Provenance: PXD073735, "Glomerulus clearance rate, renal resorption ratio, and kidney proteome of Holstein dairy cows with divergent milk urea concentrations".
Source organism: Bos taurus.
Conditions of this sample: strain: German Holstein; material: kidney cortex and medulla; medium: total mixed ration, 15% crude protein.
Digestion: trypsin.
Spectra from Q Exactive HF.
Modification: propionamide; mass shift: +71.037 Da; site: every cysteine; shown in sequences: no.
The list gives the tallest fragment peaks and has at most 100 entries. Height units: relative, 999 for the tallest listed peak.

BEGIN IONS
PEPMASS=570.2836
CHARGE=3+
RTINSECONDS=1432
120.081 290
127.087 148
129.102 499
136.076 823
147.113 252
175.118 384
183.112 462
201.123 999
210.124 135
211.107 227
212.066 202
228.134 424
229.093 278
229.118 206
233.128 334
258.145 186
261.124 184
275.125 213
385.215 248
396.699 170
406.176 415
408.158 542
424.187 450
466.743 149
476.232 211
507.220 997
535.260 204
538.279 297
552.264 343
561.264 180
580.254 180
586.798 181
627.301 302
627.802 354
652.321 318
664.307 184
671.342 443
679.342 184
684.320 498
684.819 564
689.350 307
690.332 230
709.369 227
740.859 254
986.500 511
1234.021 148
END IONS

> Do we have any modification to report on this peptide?
Yes, modified as follows: oxidation on M13.

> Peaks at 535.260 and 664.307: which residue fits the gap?
The peaks are 129.047 apart, matching glutamate (E) with residue mass 129.043.

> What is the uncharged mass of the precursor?
Taking the proton mass 1.00728 off the m/z and then multiplying by 3 gives 1707.829 Da.

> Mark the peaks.
m/z 175.118: y1 +R
m/z 535.260: y4 +NVM[Oxidation]
m/z 664.307: y5 +E
m/z 396.699: y6 2+ +K
m/z 627.301: y10 2+
m/z 684.320: y11 2+ +N
m/z 740.859: y12 2+ +I
m/z 229.118: b2 +EV
m/z 561.264: y9-H2O 2+
m/z 652.321: y11-CH4SO 2+
m/z 211.107: b2-H2O
m/z 201.123: a2
m/z 136.076: immonium Y
m/z 627.802: y10 2+ iso1
m/z 684.819: y11 2+ iso1

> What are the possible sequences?
1. EVINNPSYKENVM[Oxidation]R	secure, 99%

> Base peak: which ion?
m/z 201.123 corresponds to a2, i.e. the first 2 residues (EV), charge 1+, minus CO.

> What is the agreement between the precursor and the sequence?
Since the calculated m/z is 570.2823, the error works out to +2.3 ppm.